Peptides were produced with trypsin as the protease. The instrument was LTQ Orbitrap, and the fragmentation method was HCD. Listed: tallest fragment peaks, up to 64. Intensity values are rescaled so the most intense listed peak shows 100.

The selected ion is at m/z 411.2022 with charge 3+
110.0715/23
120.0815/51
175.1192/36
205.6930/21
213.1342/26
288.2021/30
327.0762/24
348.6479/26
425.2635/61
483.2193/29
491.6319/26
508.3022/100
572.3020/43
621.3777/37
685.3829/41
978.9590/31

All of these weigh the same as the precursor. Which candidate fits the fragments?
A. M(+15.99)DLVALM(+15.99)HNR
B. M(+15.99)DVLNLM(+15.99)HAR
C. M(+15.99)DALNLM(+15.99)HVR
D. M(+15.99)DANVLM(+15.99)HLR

D, namely M(+15.99)DANVLM(+15.99)HLR.

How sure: high, 99%
Explained peaks: {"y_4-64": 508.3022, "y_3": 425.2635, "y_4": 572.3020, "y_5": 685.3829, "y_1": 175.1192, "y_2": 288.2021, "b_5-64": 483.2193, "y_3^2": 213.1342, "imm H": 110.0715}